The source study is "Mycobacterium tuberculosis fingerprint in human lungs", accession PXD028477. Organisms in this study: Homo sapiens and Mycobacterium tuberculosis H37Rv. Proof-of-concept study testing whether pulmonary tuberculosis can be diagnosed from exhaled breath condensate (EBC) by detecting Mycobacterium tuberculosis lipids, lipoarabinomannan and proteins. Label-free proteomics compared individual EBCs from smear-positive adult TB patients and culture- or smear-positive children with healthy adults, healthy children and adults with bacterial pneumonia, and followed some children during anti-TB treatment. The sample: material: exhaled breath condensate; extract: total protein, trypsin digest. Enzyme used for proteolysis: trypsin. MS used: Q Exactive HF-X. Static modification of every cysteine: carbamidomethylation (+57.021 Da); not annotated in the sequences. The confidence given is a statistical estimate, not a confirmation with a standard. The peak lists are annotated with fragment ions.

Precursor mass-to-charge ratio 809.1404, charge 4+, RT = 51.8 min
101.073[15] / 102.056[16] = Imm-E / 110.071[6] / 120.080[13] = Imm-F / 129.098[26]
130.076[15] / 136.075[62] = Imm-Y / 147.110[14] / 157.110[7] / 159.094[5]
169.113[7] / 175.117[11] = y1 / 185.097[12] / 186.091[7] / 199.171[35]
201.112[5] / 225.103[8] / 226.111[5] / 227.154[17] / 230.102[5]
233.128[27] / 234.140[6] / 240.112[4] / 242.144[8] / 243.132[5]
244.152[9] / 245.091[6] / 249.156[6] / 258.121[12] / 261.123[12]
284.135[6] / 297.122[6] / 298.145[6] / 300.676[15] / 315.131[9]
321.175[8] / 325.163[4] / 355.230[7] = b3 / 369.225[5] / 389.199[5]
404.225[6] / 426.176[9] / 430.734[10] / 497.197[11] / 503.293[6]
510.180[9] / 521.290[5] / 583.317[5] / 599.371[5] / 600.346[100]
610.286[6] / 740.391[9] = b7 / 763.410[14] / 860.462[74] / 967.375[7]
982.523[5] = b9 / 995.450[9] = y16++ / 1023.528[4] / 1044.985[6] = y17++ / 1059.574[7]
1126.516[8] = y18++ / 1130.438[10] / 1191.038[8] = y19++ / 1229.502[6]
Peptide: LLQEGQALEYVCPSGFYPYPVQ[+0.9840]TRTCR
Confidence in the match: fair, 75%